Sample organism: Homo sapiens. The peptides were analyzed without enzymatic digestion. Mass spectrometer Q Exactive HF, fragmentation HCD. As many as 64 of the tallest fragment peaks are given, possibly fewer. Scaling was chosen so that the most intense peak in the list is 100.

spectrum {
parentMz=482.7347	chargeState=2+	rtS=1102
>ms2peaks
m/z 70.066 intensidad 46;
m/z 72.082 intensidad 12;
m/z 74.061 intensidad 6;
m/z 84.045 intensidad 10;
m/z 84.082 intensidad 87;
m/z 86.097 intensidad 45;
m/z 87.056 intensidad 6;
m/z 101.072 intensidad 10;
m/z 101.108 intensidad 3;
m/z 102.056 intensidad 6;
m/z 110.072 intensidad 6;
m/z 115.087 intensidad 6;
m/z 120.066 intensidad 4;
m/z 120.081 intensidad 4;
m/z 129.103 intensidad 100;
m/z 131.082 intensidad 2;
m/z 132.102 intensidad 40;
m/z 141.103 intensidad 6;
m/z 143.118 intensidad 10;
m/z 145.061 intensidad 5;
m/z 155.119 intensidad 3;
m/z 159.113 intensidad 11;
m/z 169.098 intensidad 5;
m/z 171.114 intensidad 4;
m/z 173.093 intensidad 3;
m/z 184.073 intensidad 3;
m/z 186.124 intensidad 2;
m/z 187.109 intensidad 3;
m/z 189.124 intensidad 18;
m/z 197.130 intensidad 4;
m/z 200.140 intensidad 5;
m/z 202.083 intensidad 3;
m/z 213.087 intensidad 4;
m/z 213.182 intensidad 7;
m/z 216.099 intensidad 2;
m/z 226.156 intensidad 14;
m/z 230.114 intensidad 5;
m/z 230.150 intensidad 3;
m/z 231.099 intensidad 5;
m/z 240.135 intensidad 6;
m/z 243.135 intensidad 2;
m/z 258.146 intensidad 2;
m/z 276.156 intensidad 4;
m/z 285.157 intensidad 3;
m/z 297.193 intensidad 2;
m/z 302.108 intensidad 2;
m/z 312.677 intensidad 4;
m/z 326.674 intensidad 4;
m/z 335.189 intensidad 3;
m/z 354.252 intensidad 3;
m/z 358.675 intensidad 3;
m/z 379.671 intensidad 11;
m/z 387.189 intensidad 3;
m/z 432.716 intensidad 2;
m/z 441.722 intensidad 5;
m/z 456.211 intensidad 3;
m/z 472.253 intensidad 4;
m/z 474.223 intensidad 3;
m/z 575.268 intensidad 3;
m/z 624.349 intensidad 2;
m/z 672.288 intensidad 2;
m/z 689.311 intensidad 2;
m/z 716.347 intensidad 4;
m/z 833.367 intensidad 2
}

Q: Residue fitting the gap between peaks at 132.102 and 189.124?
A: Gap of 57.022 observed, consistent with residue mass 57.021 for glycine (G).

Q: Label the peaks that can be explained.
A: y1 +L at 132.102 | y2 +G at 189.124 | y3 +S at 276.156 | b2 +KE at 258.146 | b3 +E at 387.189 | b4 +S at 474.223 | b5 +T at 575.268 | b6 +N at 689.311 | b8 +SG at 833.367 | y2-H2O at 171.114 | b2-H2O at 240.135 | b4-H2O at 456.211 | b6-NH3 at 672.288 | b7-H2O^2+ at 379.671 | a1 at 101.108 | a2 at 230.150 | immonium T at 74.061 | immonium E-H2O at 84.045 | immonium K-NH3 at 84.082 | immonium L/I at 86.097 | immonium N at 87.056 | immonium E at 102.056

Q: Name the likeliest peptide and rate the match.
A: KEESTNSGL (confidence 99%)